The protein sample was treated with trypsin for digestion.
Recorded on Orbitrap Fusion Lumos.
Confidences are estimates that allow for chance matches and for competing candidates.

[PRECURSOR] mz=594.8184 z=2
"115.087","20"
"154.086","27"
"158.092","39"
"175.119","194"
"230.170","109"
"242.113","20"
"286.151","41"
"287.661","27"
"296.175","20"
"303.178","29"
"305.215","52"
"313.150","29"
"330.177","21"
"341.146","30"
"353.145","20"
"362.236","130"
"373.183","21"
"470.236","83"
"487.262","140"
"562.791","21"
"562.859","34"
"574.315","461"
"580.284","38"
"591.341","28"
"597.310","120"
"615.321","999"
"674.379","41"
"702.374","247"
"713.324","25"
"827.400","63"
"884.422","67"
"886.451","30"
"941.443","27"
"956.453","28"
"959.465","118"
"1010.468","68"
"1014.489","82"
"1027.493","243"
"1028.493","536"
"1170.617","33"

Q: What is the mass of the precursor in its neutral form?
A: Neutral mass = 2 × (m/z − 1.00728) = 1187.622 Da.

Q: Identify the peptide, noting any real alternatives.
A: [+304.2071]-GPDQPSGAR
Posterior probability: 0.99

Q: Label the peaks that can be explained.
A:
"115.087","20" [n/a]
"154.086","27" [n/a]
"158.092","39" [y1-NH3]
"175.119","194" [y1]
"230.170","109" [n/a]
"242.113","20" [PSG internal]
"286.151","41" [y3-NH3]
"287.661","27" [n/a]
"296.175","20" [n/a]
"303.178","29" [y3]
"305.215","52" [tag ion]
"313.150","29" [QPS internal]
"330.177","21" [n/a]
"341.146","30" [PDQ internal]
"353.145","20" [n/a]
"362.236","130" [b1]
"373.183","21" [y4-NH3]
"470.236","83" [y5-NH3]
"487.262","140" [y5]
"562.791","21" [n/a]
"562.859","34" [n/a]
"574.315","461" [b3]
"580.284","38" [n/a]
"591.341","28" [n/a]
"597.310","120" [y6-H2O]
"615.321","999" [y6]
"674.379","41" [a4]
"702.374","247" [b4]
"713.324","25" [y7-NH3]
"827.400","63" [y8]
"884.422","67" [n/a]
"886.451","30" [b6]
"941.443","27" [n/a]
"956.453","28" [n/a]
"959.465","118" [n/a]
"1010.468","68" [n/a]
"1014.489","82" [n/a]
"1027.493","243" [n/a]
"1028.493","536" [n/a]
"1170.617","33" [n/a]

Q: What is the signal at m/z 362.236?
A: m/z 362.236 is assigned as b1, that is, the first residue (G), charge 1+.

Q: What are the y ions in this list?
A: y1, y3, y5, y6 and y8.

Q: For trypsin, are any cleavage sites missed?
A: None were missed.

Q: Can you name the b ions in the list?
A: b1, b3, b4 and b6.